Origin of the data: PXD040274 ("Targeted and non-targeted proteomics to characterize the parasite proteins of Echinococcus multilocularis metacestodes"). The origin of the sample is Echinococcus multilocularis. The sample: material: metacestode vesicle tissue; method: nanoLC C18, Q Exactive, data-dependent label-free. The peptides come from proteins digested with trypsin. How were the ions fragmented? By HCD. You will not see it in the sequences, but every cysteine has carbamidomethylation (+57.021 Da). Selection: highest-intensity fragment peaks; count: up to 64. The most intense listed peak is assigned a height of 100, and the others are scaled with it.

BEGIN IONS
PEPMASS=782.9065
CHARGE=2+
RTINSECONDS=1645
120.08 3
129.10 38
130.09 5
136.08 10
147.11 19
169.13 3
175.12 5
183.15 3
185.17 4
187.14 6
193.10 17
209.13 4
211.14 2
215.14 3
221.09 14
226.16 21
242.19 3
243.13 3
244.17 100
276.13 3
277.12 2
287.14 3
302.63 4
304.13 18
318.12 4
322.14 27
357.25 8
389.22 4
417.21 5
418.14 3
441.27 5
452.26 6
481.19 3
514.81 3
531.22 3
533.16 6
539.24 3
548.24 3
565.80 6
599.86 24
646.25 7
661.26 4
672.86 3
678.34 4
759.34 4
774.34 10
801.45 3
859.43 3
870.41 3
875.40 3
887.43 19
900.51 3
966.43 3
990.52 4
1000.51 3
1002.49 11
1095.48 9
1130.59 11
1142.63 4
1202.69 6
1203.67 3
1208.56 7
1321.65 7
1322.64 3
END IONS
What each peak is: 129.10 is y1-H2O; 130.09 is y1-NH3; 136.08 is Imm-Y; 147.11 is y1; 183.15 is internal LP-CO; 187.14 is internal TI-CO; 193.10 is a2; 211.14 is internal LP; 215.14 is internal TI; 221.09 is b2; 226.16 is y2-H2O; 242.19 is internal IK; 243.13 is internal EL; 244.17 is y2; 304.13 is b3-H2O; 322.14 is b3; 357.25 is y3; 417.21 is b4-H2O; 418.14 is internal CQE; 531.22 is internal CQEL; 533.16 is internal DCQE; 539.24 is b9-H2O++; 548.24 is b9++; 565.80 is y9++; 672.86 is y11++; 678.34 is b6; 966.43 is b8; 1002.49 is y8; 1095.48 is b9; 1130.59 is y9; 1208.56 is b10; 1321.65 is b11
Leading candidate: GYTIKDCQELLPK
Posterior probability: 99%
Share of listed intensity explained: 70%; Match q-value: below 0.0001; Protein's organism: Echinococcus multilocularis; Measured neutral mass: 1563.798 Da; Order not shown by the fragments: G1-Y2, C7-Q8